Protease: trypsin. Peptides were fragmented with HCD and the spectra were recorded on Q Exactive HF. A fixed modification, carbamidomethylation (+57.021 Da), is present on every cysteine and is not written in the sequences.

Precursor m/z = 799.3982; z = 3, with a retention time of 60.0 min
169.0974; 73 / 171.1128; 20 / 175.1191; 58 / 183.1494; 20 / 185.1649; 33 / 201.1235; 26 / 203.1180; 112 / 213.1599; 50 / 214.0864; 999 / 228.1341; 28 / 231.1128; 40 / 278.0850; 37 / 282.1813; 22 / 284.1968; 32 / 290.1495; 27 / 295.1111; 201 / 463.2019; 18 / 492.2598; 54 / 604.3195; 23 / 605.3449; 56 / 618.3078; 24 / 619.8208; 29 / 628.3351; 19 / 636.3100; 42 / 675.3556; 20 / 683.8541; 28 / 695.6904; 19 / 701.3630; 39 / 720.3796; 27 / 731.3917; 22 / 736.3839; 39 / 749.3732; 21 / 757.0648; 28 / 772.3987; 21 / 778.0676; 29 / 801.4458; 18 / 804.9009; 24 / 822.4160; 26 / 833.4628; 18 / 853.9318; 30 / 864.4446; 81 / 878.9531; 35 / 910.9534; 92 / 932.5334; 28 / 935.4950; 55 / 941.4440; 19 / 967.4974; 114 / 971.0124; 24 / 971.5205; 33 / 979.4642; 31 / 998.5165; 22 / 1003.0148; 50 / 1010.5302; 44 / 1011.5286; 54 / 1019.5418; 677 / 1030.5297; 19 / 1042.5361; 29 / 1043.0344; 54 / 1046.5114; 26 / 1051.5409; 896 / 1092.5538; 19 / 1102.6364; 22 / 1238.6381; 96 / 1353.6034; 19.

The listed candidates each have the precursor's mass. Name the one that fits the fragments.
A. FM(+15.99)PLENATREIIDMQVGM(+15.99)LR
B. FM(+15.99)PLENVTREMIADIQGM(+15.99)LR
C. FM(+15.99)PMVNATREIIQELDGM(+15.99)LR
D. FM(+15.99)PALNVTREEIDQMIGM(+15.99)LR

Best fit: D

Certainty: 0.99
Assigned peaks: y1 = 175.1191 | b2-CH4SO = 231.1128 | internal PAL = 282.1813 | b2 = 295.1111 | b4 = 463.2019 | y4 = 492.2598 | y5 = 605.3449 | y18+++ = 701.3630 | y6 = 736.3839 | prec-CH4SO+++ = 778.0676 | y14++ = 853.9318 | y7 = 864.4446 | y15-CH4SO++ = 878.9531 | y15++ = 910.9534 | y16-CH4SO++ = 935.4950 | y16++ = 967.4974 | y17-CH4SO++ = 971.0124 | y17-CH4SO++ isotope = 971.5205 | y8 = 979.4642 | y17++ = 1003.0148 | y18-CH4SO++ = 1019.5418 | y18-H2O++ = 1042.5361 | y18-NH3++ = 1043.0344 | y18++ = 1051.5409 | y9 = 1092.5538